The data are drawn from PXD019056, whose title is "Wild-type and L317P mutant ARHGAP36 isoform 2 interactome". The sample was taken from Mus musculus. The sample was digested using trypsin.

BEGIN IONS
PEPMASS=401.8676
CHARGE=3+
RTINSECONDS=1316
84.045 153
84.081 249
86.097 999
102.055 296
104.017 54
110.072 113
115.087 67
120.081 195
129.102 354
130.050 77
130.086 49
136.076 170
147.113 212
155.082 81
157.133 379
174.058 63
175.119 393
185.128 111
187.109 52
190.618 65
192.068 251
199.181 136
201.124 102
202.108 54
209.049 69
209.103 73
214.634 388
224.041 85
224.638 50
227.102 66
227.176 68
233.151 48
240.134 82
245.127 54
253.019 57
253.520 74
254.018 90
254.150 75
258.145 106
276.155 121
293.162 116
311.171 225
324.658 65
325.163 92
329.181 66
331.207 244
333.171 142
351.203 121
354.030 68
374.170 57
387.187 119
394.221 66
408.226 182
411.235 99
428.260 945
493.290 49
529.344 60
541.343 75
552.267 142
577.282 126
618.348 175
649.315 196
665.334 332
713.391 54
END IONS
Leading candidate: EKAPEPFEEK 0.99
PTMs: none | Molecular formula: C54H82N12O19 | Bonds covered: 6 of 9 | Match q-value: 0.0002 | Source protein: Large ribosomal subunit protein uL2m (Mrpl2, Q9D773) | Organism: Mus musculus | Observed mass: 1202.581 Da | Residues the ladder does not order: E1-K2, P4-E5, F7-E8
Interpreted peaks:
| m/z | ion |
|---|---|
| 129.102 | y1-H2O |
| 102.055 | a1 |
| 84.081 | K-NH3 immonium |
| 311.171 | b3-H2O |
| 147.113 | y1 |
| 649.315 | y5 |
| 120.081 | F immonium |
| 408.226 | b4-H2O |
| 84.045 | E-H2O immonium |
| 552.267 | y4 |
| 276.155 | y2 |
| 387.187 | y3-H2O |
| 258.145 | b2 |
| 325.163 | y5(2+) |
| 240.134 | b2-H2O |
| 329.181 | b3 |
| 374.170 | EPF internal |
| 130.086 | y1-NH3 |
Likely also present: KGHAVGDIPGVR [z=3] - y1 175.119, y3 331.207, b4 394.221, y4 428.260, b5 493.290, y5 541.343, b7 665.334, y7 713.391